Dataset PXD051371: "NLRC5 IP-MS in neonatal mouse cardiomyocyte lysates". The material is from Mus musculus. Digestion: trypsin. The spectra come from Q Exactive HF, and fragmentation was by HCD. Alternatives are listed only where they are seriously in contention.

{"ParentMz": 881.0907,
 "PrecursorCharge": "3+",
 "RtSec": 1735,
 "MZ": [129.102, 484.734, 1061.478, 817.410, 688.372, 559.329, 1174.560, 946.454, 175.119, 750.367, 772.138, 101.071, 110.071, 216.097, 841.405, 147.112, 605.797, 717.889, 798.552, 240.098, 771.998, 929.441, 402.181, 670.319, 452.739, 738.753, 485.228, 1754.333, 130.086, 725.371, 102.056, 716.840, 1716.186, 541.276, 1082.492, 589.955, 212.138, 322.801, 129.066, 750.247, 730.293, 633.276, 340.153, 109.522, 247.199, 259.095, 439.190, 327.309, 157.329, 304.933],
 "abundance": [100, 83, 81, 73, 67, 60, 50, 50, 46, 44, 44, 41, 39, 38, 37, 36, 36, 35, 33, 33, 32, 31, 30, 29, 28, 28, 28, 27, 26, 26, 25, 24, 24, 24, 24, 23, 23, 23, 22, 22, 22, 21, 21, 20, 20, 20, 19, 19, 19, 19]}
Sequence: KM(+15.99)QAHIQDLEEQLDEEEGARQK
Reliability: 99%
Theoretical neutral mass: 2640.2450 Da
Mass error: +2.0 ppm
Protein: Myosin-10 (Myh10, Q61879)
Location: 947-968
Organism: Mus musculus
Neutral mass: 2640.250 Da
Order taken from the database: K1-I6, Q7-D8, G18-Q21
Assignments:
- 147.112: y1
- 559.329: y5
- 688.372: y6
- 817.410: y7
- 946.454: y8
- 1061.478: y9
- 1174.560: y10
- 725.371: b6
- 484.734: b8(2+)
- 541.276: b9(2+)
- 605.797: b10(2+)
- 670.319: b11(2+)
- 129.102: y1-H2O
- 130.086: y1-NH3
- 929.441: y8-NH3
- 212.138: b2-CH4SO
- 129.066: internal GA
- 101.071: Q immonium
- 102.056: E immonium
- 110.071: H immonium